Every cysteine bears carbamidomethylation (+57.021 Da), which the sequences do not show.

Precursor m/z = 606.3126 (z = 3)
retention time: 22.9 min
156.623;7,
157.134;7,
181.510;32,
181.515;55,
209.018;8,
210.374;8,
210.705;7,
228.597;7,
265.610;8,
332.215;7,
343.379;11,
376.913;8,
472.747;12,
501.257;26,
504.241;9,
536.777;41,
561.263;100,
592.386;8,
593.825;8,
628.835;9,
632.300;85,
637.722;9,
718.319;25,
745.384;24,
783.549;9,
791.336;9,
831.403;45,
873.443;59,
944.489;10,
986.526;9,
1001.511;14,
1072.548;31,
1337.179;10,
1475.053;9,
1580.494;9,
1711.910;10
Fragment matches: 504.241 = y4; 561.263 = y5; 632.300 = y6; 745.384 = y7; 873.443 = y9; 986.526 = y10; 718.319 = b7; 831.403 = b8; 944.489 = b9; 472.747 = b9++; 1001.511 = b10; 501.257 = b10++; 1072.548 = b11; 536.777 = b11++; 628.835 = b13++
Peptide call: KMDSANALIGALAGEEAR
Chance of being right: 90%
Theoretical neutral mass: 1815.9149 Da; Precursor mass error: +0.6 ppm; Explained intensity: 67%

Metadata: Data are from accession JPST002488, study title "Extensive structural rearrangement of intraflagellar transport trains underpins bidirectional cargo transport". Derived from Chlamydomonas reinhardtii. Deciliated cilia cross-linked in situ with 1 mM DSSO, acetone precipitated, reduced, alkylated, digested with trypsin/LysC, C18 desalted, fractionated by Superdex 30 size exclusion chromatography; Orbitrap Eclipse LC-MS with FAIMS at several compensation voltages. Experimental condition: strain: CC-4422 (dhc1b-3, mt+); genotype: dhc1b-3 temperature-sensitive dynein-2 heavy chain mutant; material: cilia; treatment: 34 °C for 10 hours, in situ DSSO cross-linking; medium: Tris-acetate-phosphate (TAP); extract: DSSO cross-linked peptides, size exclusion chromatography fraction; fraction: SEC A2. The enzyme used for digestion was trypsin. The measurements were made on Orbitrap Eclipse.